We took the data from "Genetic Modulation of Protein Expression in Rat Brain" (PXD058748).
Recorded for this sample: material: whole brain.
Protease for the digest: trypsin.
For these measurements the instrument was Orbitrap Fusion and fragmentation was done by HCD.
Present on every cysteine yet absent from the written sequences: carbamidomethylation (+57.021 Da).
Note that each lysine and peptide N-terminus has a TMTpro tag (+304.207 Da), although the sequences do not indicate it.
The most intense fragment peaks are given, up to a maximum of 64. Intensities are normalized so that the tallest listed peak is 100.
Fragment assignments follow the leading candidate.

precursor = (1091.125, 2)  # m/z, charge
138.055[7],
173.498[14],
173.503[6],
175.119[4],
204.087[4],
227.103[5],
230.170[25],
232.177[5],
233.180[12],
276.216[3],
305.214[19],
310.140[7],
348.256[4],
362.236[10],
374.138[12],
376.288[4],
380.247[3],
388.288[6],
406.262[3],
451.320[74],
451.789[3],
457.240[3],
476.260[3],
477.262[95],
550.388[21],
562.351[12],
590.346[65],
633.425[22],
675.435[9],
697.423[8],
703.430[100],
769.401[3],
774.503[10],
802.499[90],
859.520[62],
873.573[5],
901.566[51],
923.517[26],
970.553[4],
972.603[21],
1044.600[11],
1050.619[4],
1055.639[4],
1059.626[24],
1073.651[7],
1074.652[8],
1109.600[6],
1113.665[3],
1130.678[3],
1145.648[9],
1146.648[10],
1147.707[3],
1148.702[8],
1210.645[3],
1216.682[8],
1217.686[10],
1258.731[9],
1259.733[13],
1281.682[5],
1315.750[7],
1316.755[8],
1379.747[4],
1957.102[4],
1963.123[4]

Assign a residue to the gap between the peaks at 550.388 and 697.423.
For a gap of 147.035, the match is methionine (M) with oxidation, with residue mass 147.035.

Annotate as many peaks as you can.
451.320 is y1, 550.388 is y2, 697.423 is y3, 923.517 is y5, 1379.747 is y10, 362.236 is b1, 477.262 is b2, 590.346 is b3, 703.430 is b4, 802.499 is b5, 901.566 is b6, 972.603 is b7, 1073.651 is b8, 1130.678 is b9, 1258.731 is b10, 633.425 is y3-CH4SO, 859.520 is y5-CH4SO, 1044.600 is y7-CH4SO, 1145.648 is y8-CH4SO, 1216.682 is y9-CH4SO, 1315.750 is y10-CH4SO, 1055.639 is b8-H2O, 562.351 is a3, 675.435 is a4, 774.503 is a5, 873.573 is a6, 227.103 is int. PE, 374.138 is int. PEM(ox), 305.214 is cleaved tag, 1074.652 is b8 13C, 1146.648 is y8-CH4SO 13C, 1217.686 is y9-CH4SO 13C, 1259.733 is b10 13C, 1316.755 is y10-CH4SO 13C

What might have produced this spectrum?
GDILVVATGQPEM(ox)VK
Reliability: very strong

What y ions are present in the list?
y1, y2, y3, y5 and y10.

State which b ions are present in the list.
b1, b2, b3, b4, b5, b6, b7, b8, b9 and b10.

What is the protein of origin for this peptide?
C-1-tetrahydrofolate synthase, cytoplasmic (Mthfd1, P27653), residues 209 to 223; the same sequence is also encoded elsewhere (other genes: 1).